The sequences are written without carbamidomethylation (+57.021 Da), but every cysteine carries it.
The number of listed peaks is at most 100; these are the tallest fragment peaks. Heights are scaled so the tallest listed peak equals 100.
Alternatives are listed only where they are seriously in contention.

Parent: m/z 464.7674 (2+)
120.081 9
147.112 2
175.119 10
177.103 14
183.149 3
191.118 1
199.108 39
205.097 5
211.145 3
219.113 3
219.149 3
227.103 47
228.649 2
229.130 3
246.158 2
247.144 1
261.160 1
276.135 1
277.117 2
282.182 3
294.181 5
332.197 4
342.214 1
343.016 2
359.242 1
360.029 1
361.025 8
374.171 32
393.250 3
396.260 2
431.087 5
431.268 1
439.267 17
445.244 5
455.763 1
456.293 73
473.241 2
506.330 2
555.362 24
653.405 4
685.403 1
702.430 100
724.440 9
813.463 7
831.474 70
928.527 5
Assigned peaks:
120.081,immonium F
175.119,y1
183.149,PL-CO internal
199.108,a2
211.145,PL internal
219.149,FV-CO internal
227.103,b2
228.649,y4++
229.130,y2-NH3
246.158,y2
247.144,FV internal
277.117,EF internal
282.182,PLA internal
342.214,y3-NH3
359.242,y3
374.171,b3
439.267,y4-NH3
445.244,a4
455.763,prec-H2O++
456.293,y4
473.241,b4
555.362,y5
685.403,y6-NH3
702.430,y6
813.463,y7-H2O
831.474,y7
928.527,prec
Candidates, best first:
1. PEFVPLAR (high, 99%)
PTMs: none | Molecular formula: C44H69N11O11 | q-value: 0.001 | Protein's organism: Trichoplusia ni | Peptide ends: one end was not made by the enzyme

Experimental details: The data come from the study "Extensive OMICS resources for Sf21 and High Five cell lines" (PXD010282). Species listed for the study: Spodoptera frugiperda and Trichoplusia ni. Sample details: strain: High Five; material: cells; extract: tryptic peptides, high pH reversed-phase prefractionated; method: MaxQuant Andromeda peak list, HCD FTMS. Proteolytic enzyme: trypsin. These are deconvoluted peaks, so an ion of higher charge, the precursor included, can appear at its 1+ m/z.